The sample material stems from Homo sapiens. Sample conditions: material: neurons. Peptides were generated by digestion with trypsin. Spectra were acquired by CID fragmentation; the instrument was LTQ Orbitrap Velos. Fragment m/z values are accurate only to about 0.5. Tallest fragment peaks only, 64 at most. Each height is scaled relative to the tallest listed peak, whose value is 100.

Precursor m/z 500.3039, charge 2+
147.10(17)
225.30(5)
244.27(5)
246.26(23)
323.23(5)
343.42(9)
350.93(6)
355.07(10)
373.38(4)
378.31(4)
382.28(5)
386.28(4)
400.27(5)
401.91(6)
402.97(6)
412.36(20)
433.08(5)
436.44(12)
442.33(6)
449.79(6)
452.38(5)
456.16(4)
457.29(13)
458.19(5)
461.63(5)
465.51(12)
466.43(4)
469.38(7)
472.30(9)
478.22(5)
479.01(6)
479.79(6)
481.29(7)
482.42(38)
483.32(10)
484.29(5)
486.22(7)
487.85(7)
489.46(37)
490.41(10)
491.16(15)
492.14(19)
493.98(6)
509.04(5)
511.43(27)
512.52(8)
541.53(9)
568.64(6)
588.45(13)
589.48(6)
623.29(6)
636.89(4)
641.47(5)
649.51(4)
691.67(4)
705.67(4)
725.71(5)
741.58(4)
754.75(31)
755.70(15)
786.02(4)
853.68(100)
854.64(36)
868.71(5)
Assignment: KLGLVGWVQ
Confidence in the match: fairly confident
Modifications: none
Theoretical neutral mass: 998.5913 Da
Mass error: +1.9 ppm
Explained intensity: 54%
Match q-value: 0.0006
Species: Homo sapiens
Peptide ends: one end was not made by the enzyme
Residues the ladder does not order: K1-L4
Ions assigned:
147.10(17) (y1)
225.30(5) (b2-NH3)
244.27(5) (unknown)
246.26(23) (y2)
323.23(5) (unknown)
343.42(9) (unknown)
350.93(6) (unknown)
355.07(10) (unknown)
373.38(4) (unknown)
378.31(4) (unknown)
382.28(5) (unknown)
386.28(4) (unknown)
400.27(5) (unknown)
401.91(6) (unknown)
402.97(6) (unknown)
412.36(20) (b4)
433.08(5) (unknown)
436.44(12) (unknown)
442.33(6) (unknown)
449.79(6) (unknown)
452.38(5) (unknown)
456.16(4) (unknown)
457.29(13) (unknown)
458.19(5) (unknown)
461.63(5) (unknown)
465.51(12) (unknown)
466.43(4) (unknown)
469.38(7) (unknown)
472.30(9) (y4-NH3)
478.22(5) (unknown)
479.01(6) (unknown)
479.79(6) (unknown)
481.29(7) (unknown)
482.42(38) (unknown)
483.32(10) (unknown)
484.29(5) (unknown)
486.22(7) (unknown)
487.85(7) (unknown)
489.46(37) (y4)
490.41(10) (y4 13C)
491.16(15) (precursor-H2O^2)
492.14(19) (unknown)
493.98(6) (unknown)
509.04(5) (unknown)
511.43(27) (b5)
512.52(8) (b5 13C)
541.53(9) (unknown)
568.64(6) (b6)
588.45(13) (y5)
589.48(6) (y5 13C)
623.29(6) (unknown)
636.89(4) (unknown)
641.47(5) (unknown)
649.51(4) (unknown)
691.67(4) (unknown)
705.67(4) (unknown)
725.71(5) (unknown)
741.58(4) (y7-NH3)
754.75(31) (b7)
755.70(15) (b7 13C)
786.02(4) (unknown)
853.68(100) (b8)
854.64(36) (b8 13C)
868.71(5) (unknown)